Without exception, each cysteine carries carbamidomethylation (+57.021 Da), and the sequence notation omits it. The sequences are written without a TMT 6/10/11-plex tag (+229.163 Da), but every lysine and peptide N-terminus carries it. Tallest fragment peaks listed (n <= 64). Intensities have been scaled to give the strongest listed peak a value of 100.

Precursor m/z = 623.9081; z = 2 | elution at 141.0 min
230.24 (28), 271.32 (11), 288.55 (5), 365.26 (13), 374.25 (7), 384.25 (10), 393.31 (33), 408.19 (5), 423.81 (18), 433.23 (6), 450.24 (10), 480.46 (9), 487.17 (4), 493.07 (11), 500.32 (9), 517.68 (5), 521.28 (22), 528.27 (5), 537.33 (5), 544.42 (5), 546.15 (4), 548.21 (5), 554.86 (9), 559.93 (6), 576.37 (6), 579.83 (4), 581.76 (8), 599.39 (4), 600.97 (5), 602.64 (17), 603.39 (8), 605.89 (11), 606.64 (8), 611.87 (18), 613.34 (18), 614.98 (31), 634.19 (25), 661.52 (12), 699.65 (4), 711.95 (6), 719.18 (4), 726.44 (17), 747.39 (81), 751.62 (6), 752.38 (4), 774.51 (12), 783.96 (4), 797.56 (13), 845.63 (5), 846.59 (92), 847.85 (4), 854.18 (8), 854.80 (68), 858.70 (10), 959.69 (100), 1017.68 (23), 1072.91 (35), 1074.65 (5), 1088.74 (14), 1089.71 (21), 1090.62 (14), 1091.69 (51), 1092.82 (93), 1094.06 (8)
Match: YGALLVLLR [0.99]
Modified residues: only the fixed ones | Chemical formula: C57[13C]4H104N13[15N]O13 | Intensity explained: 52% | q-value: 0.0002 | Source protein: RNA helicase (PAPYR_9742, A0ABQ8U7N6) | Residues: 27-35 | Taxon: Paratrimastix pyriformis | Measured neutral mass: 1245.802 Da
Ion assignments: 271.32 y2-NH3, 365.26 a1, 384.25 y3-NH3, 393.31 b1, 450.24 b2, 500.32 y4, 521.28 b3, 613.34 y5, 614.98 precursor-H2O++, 634.19 b4, 726.44 y6, 747.39 b5, 797.56 y7, 846.59 b6, 854.80 y8, 959.69 b7, 1072.91 b8

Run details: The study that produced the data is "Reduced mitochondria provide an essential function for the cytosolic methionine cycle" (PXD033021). Species of origin: Paratrimastix pyriformis. Experimental condition: material: cells; tmt channels: differential centrifugation subcellular fractions (LOPIT). Proteolytic enzyme: trypsin. Instrument used: Orbitrap Fusion. Fragmentation used: CID. Fragment masses are of low resolution, good to about 0.5 m/z.